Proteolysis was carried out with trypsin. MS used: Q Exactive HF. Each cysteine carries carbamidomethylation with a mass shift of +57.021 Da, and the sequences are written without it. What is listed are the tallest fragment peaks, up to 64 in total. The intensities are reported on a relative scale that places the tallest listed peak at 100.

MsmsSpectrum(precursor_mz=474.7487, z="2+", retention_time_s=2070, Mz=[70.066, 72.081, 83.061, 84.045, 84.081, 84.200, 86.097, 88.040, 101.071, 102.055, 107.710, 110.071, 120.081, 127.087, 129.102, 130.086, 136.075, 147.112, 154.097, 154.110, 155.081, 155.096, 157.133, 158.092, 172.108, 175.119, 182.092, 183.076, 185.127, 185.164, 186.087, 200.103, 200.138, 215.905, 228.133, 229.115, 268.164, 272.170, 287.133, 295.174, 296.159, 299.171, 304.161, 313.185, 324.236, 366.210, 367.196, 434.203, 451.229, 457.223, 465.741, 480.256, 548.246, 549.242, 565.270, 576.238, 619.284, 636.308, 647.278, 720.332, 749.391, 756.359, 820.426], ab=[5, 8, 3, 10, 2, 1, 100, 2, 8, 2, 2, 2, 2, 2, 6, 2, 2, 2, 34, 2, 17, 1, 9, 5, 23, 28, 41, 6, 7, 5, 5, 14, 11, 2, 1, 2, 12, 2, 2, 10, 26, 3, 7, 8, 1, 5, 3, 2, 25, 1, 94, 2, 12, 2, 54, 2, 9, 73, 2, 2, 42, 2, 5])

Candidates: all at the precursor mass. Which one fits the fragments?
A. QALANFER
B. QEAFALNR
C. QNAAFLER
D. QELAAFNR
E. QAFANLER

The answer is A, QALANFER. Number of matched b and y ions: 9 for A, 2 for B, 3 for C, 2 for D and 5 for E.

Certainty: 99%
Fragment assignments: 84.045 is imm(E-H2O), 86.097 is imm(L/I), 101.071 is a(1)+, 102.055 is imm(E), 120.081 is imm(F), 157.133 is int. AL-CO, 158.092 is y(1)-NH3+, 172.108 is a(2)+, 175.119 is y(1)+, 182.092 is b(2)-H2O+, 183.076 is b(2)-NH3+, 185.127 is int. AL, 186.087 is int. AN, 200.103 is b(2)+, 287.133 is y(2)-NH3+, 295.174 is b(3)-H2O+, 296.159 is b(3)-NH3+, 299.171 is int. LAN, 304.161 is y(2)+, 313.185 is b(3)+, 366.210 is b(4)-H2O+, 367.196 is b(4)-NH3+, 434.203 is y(3)-NH3+, 451.229 is y(3)+, 465.741 is p-H2O++, 480.256 is b(5)-H2O+, 548.246 is y(4)-NH3+, 565.270 is y(4)+, 619.284 is y(5)-NH3+, 636.308 is y(5)+, 749.391 is y(6)+, 756.359 is b(7)-H2O+, 820.426 is y(7)+